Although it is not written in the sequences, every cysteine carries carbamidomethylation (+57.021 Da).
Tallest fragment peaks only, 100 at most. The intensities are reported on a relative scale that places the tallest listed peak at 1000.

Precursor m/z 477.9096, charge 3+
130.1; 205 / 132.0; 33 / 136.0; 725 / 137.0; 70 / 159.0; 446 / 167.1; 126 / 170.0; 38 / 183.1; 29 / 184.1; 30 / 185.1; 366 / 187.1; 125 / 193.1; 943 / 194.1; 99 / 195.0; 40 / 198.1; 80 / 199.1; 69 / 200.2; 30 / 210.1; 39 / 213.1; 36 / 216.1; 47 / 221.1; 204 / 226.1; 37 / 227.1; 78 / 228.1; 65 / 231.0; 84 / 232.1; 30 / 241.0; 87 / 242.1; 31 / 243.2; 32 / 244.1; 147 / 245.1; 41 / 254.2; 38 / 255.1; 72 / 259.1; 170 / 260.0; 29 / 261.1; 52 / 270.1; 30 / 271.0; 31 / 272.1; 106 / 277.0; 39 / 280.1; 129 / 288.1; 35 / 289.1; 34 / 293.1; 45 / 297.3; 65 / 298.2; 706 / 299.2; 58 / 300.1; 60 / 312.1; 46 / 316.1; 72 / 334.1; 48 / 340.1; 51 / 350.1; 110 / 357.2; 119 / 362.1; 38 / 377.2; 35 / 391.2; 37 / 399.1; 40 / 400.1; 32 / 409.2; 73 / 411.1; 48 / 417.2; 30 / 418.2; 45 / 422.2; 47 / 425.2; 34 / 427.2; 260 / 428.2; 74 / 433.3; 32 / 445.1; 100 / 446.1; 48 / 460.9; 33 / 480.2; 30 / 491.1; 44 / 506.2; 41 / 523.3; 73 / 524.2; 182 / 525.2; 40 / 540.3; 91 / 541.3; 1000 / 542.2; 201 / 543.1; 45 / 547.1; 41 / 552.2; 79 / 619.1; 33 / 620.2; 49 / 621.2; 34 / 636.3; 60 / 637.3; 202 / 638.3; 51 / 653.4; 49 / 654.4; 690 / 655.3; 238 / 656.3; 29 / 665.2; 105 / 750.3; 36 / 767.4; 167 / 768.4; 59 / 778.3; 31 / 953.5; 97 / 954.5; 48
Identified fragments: imm Y at 136.0; imm W at 159.0; y1-18 at 167.1; y1 at 185.1; a2 at 193.1; b2 at 221.1; y2-18 at 280.1; y2 at 298.2; b3 at 350.1; y3-18 at 409.2; y3 at 427.2; y3 13C at 428.2; y4-18 at 523.3; y4-17 at 524.2; y4-17 13C at 525.2; y4 at 541.3; y4 13C at 542.2; y5-17 at 637.3; y5-17 13C at 638.3; y5 at 654.4; y5 13C at 655.3; b5 at 665.2; y6 at 767.4; y6 13C at 768.4; b6 at 778.3; y7 at 953.5; y7 13C at 954.5
Sequence: GYEEWLLNEIR(+10) - 99%
Modified residues: a heavy SILAC label on R11
Chemical formula: C59[13C]6H96N12[15N]4O20
Precursor error: +0.0 ppm
Bond coverage: 9 of 10

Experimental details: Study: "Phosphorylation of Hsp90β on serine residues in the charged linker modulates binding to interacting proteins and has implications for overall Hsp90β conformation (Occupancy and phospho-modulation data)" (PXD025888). The specimen is from Homo sapiens. Tandem mass spectra were obtained on Orbitrap Fusion. Fragments were measured at unit resolution, so match them within 0.5 m/z.